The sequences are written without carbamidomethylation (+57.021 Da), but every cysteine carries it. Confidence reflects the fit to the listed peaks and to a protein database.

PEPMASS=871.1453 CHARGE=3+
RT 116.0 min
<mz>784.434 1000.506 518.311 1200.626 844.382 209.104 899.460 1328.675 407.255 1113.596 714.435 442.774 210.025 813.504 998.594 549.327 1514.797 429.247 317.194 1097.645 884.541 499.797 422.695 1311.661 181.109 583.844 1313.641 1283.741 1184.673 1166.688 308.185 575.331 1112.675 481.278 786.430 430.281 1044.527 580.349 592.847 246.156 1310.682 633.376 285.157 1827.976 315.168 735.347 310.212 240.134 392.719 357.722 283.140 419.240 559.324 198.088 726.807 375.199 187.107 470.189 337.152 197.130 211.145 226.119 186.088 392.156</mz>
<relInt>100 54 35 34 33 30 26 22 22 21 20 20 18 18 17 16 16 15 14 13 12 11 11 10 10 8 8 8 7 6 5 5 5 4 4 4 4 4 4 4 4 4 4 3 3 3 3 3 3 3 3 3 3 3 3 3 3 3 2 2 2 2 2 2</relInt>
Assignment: HAPIVPVVANVSVQSITDPQEIAAR
Est. probability: 99%
Molecular formula: C115H191N33O36
Precursor error: +0.4 ppm
Matched intensity: 83%
Cleavages seen: 20 of 24
Neutral mass: 2610.414 Da
Assignments: a2 = 181.109, int. AN = 186.088, int. VS = 187.107, int. VP = 197.130, b2 = 209.104, int. PI = 211.145, int. PQ = 226.119, y2 = 246.156, int. VAN = 285.157, b6++ = 308.185, int. PIV = 310.212, int. SVQ = 315.168, y3 = 317.194, b7++ = 357.722, y7++ = 392.719, b8++ = 407.255, b4 = 419.240, y4 = 430.281, b9++ = 442.774, int. DPQE = 470.189, int. PVVAN = 481.278, b10++ = 499.797, b5 = 518.311, b11++ = 549.327, y5 = 559.324, int. PVVANV = 580.349, b12-H2O++ = 583.844, b12++ = 592.847, b13-H2O++ = 633.376, b7 = 714.435, y7 = 784.434, b8 = 813.504, b9 = 884.541, y8 = 899.460, b10 = 998.594, y9 = 1000.506, b11 = 1097.645, y10 = 1113.596, b12-H2O = 1166.688, b12 = 1184.673, y11 = 1200.626, b13 = 1283.741, y12-H2O = 1310.682, y12-NH3 = 1311.661, y12 = 1328.675, y14 = 1514.797, b18 = 1827.976

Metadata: The protein sample was treated with trypsin for digestion. The peptides were measured on Q Exactive.